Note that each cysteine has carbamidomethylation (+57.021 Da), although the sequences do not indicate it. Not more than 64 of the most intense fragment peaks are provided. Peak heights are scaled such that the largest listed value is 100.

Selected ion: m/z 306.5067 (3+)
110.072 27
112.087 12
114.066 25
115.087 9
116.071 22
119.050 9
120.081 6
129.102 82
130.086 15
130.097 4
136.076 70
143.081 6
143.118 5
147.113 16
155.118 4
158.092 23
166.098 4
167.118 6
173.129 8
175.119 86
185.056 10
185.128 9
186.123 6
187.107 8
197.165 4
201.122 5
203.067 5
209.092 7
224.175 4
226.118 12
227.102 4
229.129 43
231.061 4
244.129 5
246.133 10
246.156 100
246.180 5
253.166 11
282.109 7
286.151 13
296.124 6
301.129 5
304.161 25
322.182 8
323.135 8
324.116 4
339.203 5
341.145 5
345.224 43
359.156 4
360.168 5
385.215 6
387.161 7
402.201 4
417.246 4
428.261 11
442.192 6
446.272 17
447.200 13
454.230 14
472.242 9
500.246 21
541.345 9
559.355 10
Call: DDKLTVAR
Estimated confidence: 0.99
Mods: none; Molecular formula: C38H68N12O14; Precursor error: +0.5 ppm; Explained intensity: 43%; Cleavages seen: 6 of 7; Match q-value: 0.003; Neutral mass: 916.498 Da; Residues the ladder does not order: none
Annotated peaks:
* 112.087 = imm. R-NH3
* 158.092 = y1-NH3
* 173.129 = int(TV-CO)
* 175.119 = y1
* 201.122 = int(TV)
* 203.067 = a2
* 229.129 = y2-NH3
* 231.061 = b2
* 244.129 = int(DK)
* 246.156 = y2
* 341.145 = b3-H2O
* 345.224 = y3
* 359.156 = b3
* 428.261 = y4-H2O
* 446.272 = y4
* 454.230 = b4-H2O
* 472.242 = b4
* 541.345 = y5-H2O
* 559.355 = y5

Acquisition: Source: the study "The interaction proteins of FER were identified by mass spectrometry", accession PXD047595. Sample species: Arabidopsis thaliana. Proteolytic enzyme: trypsin. Spectra were recorded on Q Exactive Plus using HCD fragmentation.